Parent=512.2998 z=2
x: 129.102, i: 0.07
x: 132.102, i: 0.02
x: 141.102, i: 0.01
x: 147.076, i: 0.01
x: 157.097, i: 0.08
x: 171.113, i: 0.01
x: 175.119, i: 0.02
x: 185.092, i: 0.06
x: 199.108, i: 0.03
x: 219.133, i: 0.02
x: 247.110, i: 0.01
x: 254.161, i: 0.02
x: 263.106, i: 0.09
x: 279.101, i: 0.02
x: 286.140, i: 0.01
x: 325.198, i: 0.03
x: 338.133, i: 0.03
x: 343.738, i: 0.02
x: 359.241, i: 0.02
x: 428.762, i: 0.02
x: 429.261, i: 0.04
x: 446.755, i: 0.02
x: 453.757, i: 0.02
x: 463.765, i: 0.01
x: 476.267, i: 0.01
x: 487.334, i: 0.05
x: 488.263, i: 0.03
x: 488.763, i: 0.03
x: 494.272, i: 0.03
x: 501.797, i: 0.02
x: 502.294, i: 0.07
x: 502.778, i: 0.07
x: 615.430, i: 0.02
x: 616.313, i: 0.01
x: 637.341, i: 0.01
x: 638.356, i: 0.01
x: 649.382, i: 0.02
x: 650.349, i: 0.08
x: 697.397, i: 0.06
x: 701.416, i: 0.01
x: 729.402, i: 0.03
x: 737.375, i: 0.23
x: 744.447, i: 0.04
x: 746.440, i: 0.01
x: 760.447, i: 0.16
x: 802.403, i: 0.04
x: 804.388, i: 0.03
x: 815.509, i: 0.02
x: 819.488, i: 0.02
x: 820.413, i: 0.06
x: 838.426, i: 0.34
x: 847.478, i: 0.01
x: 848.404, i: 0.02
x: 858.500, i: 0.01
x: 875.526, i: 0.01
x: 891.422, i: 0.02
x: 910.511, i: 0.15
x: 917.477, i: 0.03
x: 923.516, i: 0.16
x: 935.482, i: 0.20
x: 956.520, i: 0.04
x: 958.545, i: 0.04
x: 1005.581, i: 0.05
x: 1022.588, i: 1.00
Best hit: [Gln->pyro-Glu]-QPEAKKARL
Confidence in the match: good
Lower-ranked matches: none found
Calculated monoisotopic mass: 1022.5873 Da | Mass error: -2.2 ppm | Cleavages seen: 6 of 8 | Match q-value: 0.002 | Source protein: RNA exonuclease 5 (REXO5, Q96IC2) | Position in protein: 42-50 | Protein's organism: Homo sapiens
Annotated peaks: 132.10 is y1 | 359.24 is y3 | 487.33 is y4 | 615.43 is y5 | 343.74 is y6 2+ | 815.51 is y7 | 338.13 is b3 | 446.76 is b8 2+

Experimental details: Source species: Homo sapiens. Recorded for this sample: strain: C1R.B*07:02; material: B-lymphoblastoid cells; genotype: transfected with HLA-B*07:02; treatment: uninfected; extract: HLA class I peptides immunopurified with W6/32 antibody; fraction: pool 6. Digestion protocol: none (no protease). The mass spectrometer used for acquisition was Q Exactive.